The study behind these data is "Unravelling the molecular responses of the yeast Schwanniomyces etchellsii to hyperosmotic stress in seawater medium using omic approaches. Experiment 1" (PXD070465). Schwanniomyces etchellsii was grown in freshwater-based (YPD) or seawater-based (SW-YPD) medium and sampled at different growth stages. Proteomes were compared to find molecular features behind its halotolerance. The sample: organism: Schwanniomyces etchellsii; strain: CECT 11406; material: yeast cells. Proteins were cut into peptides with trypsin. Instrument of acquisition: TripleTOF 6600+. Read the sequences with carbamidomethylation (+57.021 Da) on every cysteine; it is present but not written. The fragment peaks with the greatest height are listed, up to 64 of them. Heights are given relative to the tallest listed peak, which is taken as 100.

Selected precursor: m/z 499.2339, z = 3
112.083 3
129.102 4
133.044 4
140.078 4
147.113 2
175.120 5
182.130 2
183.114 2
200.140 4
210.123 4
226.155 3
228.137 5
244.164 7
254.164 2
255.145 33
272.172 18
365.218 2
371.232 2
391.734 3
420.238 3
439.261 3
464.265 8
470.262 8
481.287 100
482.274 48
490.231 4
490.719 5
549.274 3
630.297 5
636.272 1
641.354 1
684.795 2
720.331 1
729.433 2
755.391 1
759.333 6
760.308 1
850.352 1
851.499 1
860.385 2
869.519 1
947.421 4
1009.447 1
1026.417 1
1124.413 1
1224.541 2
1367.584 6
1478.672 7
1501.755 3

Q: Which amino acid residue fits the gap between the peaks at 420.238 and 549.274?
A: The observed gap, 129.036, agrees with the residue mass of glutamate (E), 129.043.

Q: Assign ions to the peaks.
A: {"y1 +K": 147.113, "y2 +P": 244.164, "y4 +PE": 470.262, "y5 +C": 630.297, "y6 +E": 759.333, "y7 +T": 860.385, "y8 +S": 947.421, "y12": 1367.584, "b2 +KP": 226.155, "b4 +GH": 420.238, "b5 +E": 549.274, "b9": 1026.417, "y1-18": 129.102, "b7-17": 720.331, "imm. C(cam)": 133.044}

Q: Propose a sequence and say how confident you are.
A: KPGHESTECPEPK
Conf.: high

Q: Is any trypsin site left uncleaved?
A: No site was missed.

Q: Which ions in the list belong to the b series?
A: b2, b4, b5 and b9.

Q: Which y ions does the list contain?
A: y1, y2, y4, y5, y6, y7, y8 and y12.